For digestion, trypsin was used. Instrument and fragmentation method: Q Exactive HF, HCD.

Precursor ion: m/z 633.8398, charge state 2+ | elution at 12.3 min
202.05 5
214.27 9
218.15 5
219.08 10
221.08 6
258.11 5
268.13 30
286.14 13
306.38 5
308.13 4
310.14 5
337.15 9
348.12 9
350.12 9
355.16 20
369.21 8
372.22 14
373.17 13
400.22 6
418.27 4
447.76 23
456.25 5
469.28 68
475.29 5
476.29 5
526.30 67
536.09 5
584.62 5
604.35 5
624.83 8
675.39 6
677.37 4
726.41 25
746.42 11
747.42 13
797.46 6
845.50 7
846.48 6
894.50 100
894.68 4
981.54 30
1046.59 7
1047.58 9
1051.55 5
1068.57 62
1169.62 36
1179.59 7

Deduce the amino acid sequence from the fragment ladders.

Taking the precursor at m/z 633.8398 with its charge of 2+, we get a neutral mass of 1265.665 Da.

Take water plus a proton (19.018) as the start and read the y series from the C-terminus:
y(n) 372.22: +353.20 = a stretch that the mass alone does not identify
y(n) 469.28: +97.06 = P
y(n) 526.30: +57.02 = G
y(n) 726.41: +200.11 = perhaps L/I + S, or T + V (order unknown)
y(n) 797.46: +71.05 = A
y(n) 894.50: +97.04 = P
y(n) 981.54: +87.04 = S
y(n) 1068.57: +87.03 = S
y(n) 1169.62: +101.05 = T
Gap between the last y ion and the whole peptide (MH+): 97.05 = P

b series, reading in from the N-terminus, initial value a proton (1.007):
b(n) 286.14: +285.13 = perhaps E + R, or V + W (order unknown)
b(n) 373.17: +87.03 = S

What the steps support is PTSSPA[gap 200.11]GP[gap 353.20]; they leave the rest open.

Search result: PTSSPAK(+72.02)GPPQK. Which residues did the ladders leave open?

K(+72.02) accounts for the 200.11 gap (calc. 200.116).
PQK accounts for the 353.20 gap (calc. 353.206).
Whole peptide: calculated 1265.662 Da, measured 1265.665.

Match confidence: highly likely
Peak assignments: y3 +PQK 372.22 | y4 +P 469.28 | y5 +G 526.30 | y6 +K(+72.02) 726.41 | y7 +A 797.46 | y8 +P 894.50 | y8^2+ 447.76 | y9 +S 981.54 | y10 +S 1068.57 | y11 +T 1169.62 | b3 +PTS 286.14 | b4 +S 373.17 | y10-NH3 1051.55 | b3-H2O 268.13 | b4-H2O 355.16 | internal PAK(+72.02) 369.21